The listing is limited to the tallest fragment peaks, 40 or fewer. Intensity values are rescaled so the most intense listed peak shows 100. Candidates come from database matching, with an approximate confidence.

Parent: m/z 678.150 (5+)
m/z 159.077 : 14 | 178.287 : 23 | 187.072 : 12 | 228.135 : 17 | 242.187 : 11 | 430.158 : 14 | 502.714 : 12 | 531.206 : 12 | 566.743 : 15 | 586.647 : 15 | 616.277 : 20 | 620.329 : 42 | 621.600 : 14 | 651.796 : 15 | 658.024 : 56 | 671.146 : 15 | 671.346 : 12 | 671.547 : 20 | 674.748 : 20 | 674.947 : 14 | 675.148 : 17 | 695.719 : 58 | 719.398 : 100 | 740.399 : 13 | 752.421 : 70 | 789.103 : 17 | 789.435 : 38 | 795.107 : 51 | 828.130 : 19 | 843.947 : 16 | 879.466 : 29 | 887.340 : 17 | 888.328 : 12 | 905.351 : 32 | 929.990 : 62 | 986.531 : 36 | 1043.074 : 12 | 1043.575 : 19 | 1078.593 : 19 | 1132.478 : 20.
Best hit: not identified
Measured neutral mass: 3385.714 Da

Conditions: Origin (species): Escherichia coli. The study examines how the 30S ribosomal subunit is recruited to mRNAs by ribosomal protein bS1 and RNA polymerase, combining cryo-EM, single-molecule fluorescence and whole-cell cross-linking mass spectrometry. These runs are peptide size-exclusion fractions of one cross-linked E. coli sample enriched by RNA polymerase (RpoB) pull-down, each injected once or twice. Whole-cell cross-linking of E. coli, RpoB pull-down, digestion, peptide size-exclusion chromatography fractionation; LC-MS/MS on Orbitrap Fusion Lumos. Proteins were digested with trypsin. Instrument and fragmentation method: Orbitrap Fusion Lumos, HCD.